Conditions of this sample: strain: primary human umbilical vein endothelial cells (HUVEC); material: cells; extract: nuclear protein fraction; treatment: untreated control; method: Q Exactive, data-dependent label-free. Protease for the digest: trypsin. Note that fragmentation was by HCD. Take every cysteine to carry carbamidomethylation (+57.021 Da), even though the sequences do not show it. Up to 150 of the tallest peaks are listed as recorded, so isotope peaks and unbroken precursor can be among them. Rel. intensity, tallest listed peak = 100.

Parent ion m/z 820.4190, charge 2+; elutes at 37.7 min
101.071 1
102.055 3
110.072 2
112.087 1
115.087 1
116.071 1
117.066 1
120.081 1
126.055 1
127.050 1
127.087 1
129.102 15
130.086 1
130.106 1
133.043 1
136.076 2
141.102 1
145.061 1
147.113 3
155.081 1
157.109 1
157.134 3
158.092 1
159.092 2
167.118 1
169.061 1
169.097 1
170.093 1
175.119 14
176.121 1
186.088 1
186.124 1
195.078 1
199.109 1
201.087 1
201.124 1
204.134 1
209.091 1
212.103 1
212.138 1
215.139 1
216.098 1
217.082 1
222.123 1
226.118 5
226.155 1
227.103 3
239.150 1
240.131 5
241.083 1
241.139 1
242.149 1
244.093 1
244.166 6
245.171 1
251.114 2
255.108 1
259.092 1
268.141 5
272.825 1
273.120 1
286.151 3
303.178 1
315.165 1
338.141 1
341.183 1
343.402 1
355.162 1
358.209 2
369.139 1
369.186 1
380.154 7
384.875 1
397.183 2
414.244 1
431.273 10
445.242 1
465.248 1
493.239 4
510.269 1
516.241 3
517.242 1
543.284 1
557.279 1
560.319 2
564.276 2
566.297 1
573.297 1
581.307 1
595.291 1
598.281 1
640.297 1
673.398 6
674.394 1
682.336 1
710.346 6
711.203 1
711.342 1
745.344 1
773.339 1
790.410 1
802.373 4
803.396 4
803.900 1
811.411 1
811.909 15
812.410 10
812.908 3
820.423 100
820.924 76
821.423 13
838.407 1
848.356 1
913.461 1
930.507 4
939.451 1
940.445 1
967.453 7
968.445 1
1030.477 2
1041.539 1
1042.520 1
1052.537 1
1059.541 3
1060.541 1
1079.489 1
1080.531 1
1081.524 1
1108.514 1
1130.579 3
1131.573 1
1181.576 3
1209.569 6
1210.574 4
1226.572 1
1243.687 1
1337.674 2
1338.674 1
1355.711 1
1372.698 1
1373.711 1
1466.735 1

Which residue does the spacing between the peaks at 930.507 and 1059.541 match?
The interval measures 129.034 and matches glutamate (E), residue mass 129.043.

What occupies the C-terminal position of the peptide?
Arginine (R)

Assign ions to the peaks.
101.071: immonium Q, 102.055: immonium E, 112.087: immonium R-NH3, 157.109: y1-H2O, 158.092: y1-NH3, 175.119: y1, 176.121: y1 13C, 201.087: internal-AE, 251.114: b2-NH3, 268.141: b2, 286.151: y2-NH3, 303.178: y2, 369.186: a3, 380.154: b3-NH3, 397.183: b3, 414.244: y3-NH3, 431.273: y3, 493.239: b4-NH3, 510.269: b4, 543.284: y4-NH3, 557.279: y9-NH3^2+, 560.319: y4, 564.276: b5-NH3, 581.307: b5, 673.398: y5, 710.346: b6, 811.411: prec-H2O^2+, 811.909: prec-NH3^2+, 812.410: prec-NH3^2+ 13C, 812.908: prec-NH3^2+ 13C2, 820.423: prec^2+, 820.924: prec^2+ 13C, 821.423: prec^2+ 13C2, 838.407: b7, 913.461: y7-NH3, 930.507: y7, 939.451: a8, 967.453: b8, 1041.539: y8-H2O, 1042.520: y8-NH3, 1052.537: a9, 1059.541: y8, 1060.541: y8 13C, 1080.531: b9, 1130.579: y9, 1131.573: y9 13C, 1181.576: a10, 1209.569: b10, 1210.574: b10 13C, 1337.674: b11, 1338.674: b11 13C, 1372.698: y11, 1373.711: y11 13C

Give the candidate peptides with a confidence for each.
[-17.0265]-QRELAEQELEKQR [strong, 90%]

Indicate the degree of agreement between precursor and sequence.
A theoretical m/z of 820.4236 puts the error at -5.5 ppm.

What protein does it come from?
Plectin (PLEC, Q15149), residues 1823 to 1835.

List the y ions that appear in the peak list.
y1, y2, y3, y4, y5, y7, y8, y9 and y11.